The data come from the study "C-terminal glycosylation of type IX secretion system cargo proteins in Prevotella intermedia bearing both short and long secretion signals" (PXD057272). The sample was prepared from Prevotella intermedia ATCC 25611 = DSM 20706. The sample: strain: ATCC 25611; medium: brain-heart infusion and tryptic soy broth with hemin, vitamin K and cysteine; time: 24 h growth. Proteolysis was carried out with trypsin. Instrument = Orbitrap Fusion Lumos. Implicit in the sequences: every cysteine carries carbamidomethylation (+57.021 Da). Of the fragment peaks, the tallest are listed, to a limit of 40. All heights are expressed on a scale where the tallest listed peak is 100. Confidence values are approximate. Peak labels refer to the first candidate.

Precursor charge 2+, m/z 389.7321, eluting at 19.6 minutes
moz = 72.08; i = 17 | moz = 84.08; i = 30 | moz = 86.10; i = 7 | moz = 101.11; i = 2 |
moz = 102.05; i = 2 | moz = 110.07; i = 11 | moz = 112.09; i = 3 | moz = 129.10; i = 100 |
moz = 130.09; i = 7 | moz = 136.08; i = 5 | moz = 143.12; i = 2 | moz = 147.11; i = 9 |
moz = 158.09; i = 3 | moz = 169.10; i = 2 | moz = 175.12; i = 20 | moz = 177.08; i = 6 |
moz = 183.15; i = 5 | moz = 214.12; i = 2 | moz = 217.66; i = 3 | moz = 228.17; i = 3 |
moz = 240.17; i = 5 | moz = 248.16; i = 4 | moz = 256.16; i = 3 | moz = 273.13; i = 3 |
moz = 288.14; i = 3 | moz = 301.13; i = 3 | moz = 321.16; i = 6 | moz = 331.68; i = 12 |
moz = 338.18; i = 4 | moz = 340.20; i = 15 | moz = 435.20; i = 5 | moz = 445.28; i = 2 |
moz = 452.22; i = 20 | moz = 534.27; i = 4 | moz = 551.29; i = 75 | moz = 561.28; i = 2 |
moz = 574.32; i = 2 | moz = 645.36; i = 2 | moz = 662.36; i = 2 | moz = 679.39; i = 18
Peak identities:
551.29	y(5)+
84.08	imm K-NH3
452.22	y(4)+
175.12	y(1)+
72.08	imm V
321.16	y(2)-NH3+
435.20	y(4)-NH3+
136.08	imm Y
338.18	y(2)+
534.27	y(5)-NH3+
112.09	imm R-NH3
256.16	VVG internal
158.09	y(1)-NH3+
228.17	b(2)+
214.12	VGG internal
101.11	a(1)+
Match: KVVGGYR
How sure: probable, 95%
Next best: none
Calculated monoisotopic mass: 777.4497 Da
Mass error: -0.1 ppm
Share of listed intensity explained: 47%
Bond coverage: 4 of 6
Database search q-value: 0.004
Neutral mass: 777.450 Da
Cleavage: one end was not made by the enzyme
Stretches of unproven order: K1-V2